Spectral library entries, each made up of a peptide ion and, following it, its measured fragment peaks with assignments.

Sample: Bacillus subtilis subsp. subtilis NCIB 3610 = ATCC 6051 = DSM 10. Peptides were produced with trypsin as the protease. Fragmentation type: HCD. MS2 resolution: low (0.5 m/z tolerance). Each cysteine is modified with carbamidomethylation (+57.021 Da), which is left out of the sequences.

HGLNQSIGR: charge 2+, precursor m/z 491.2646
201.14 3
215.07 5 y2-NH3
223.21 5
226.13 3
232.13 6 y2
243.17 4
244.14 7
245.20 7
247.12 4
248.11 3
251.13 4
259.04 2
260.15 7
261.17 15
262.10 2
275.18 2
276.16 3
280.29 2
290.13 16 b3-H2O
308.17 11 b3
312.15 2
328.15 2 y3-NH3
345.24 6 y3
350.10 3
354.05 2
374.22 2
376.25 4
377.33 4
378.28 3
416.06 5
418.07 2
422.16 6 b4
432.29 10 y4
433.49 2
449.17 2
461.99 2
463.21 16
468.89 3
473.31 12
474.27 5
482.25 20 precursor-H2O++
482.91 21
543.03 3
550.21 7 b5
560.25 8 y5
561.09 2 y5 isotope
591.23 2
619.33 4 b6-H2O
637.23 3 b6
657.21 3
674.28 30 y6
675.43 6 y6 isotope
707.44 4
732.30 4 b7-H2O
733.36 3
750.25 2
787.41 32 y7
788.41 9 y7 isotope
793.09 3
807.36 2 b8
826.35 2
827.37 4 y8-NH3
844.44 100 y8
845.42 31 y8 isotope
Match probability: 0.99

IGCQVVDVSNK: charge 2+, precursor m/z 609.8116
201.07 7
215.14 8
218.09 21
226.18 11
228.13 8
235.09 6
244.16 12 y2-NH3
261.13 29 y2
272.10 10
289.10 42
303.09 15 a3
313.17 10 b3-H2O
314.15 15
331.17 55 b3 or y6++
332.13 6
346.17 32
347.46 6
348.22 83 y3
349.19 9
351.09 6
368.19 9
385.23 6
388.14 19
398.21 6
417.15 8
425.14 8
435.85 9 y8-H2O++
442.17 11 b4-NH3
445.12 28
447.18 55 y4
448.23 11 y4 isotope
459.18 21 b4
461.68 6
507.41 8
513.22 11
516.11 36
524.87 34 y9++
527.22 6
530.16 14
541.14 11 b5-NH3
544.18 11 y10-H2O++ or y5-H2O
545.34 11
558.12 14 b5
562.21 69 y5
563.27 11 y5 isotope
602.15 6
659.21 6
660.60 6
661.25 100 y6
662.26 27 y6 isotope
758.30 8
759.68 6
760.38 74 y7
761.40 27 y7 isotope
772.34 6 b7
870.28 7
871.37 33 b8
872.42 9 b8 isotope
888.44 37 y8
889.41 16 y8 isotope
1048.39 12 y9
1088.45 7 y10-NH3
1105.50 62 y10
1106.51 32 y10 isotope
Match probability: 0.99

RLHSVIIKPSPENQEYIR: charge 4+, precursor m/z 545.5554
204.20 25 b3++
213.17 17
218.19 34
227.09 20
233.72 18
238.83 29
242.21 17 a2
247.80 44 b4++
257.13 29
258.14 18
268.14 32
270.22 17 b2 or y2-H2O
274.41 30
283.45 44
285.15 70
286.11 43
288.31 40 y2
297.37 29 b5++
345.32 22
346.53 26
353.84 26 b6++
405.48 19
407.21 30 b3
410.76 31
419.90 18
451.23 59 y3
452.19 29
453.46 18
467.50 21
476.20 19 b4-H2O or y7++
490.86 19
494.19 26 b4
496.63 100
516.15 21
525.09 22
528.28 26
532.64 17
534.16 29
536.94 46
541.64 19
554.08 22
557.32 17
565.19 16
566.64 26
580.18 49 y4
581.20 20 y4 isotope
585.65 32
586.46 39
593.21 38 b5
594.29 20
645.68 41
660.01 28
672.21 16
675.86 78
679.71 26
691.22 21 y5-NH3
701.20 20
706.30 22 b6
708.26 29 y5
709.53 28
791.36 16
797.39 18
819.39 23 b7
822.34 23 y6
Match probability: 0.99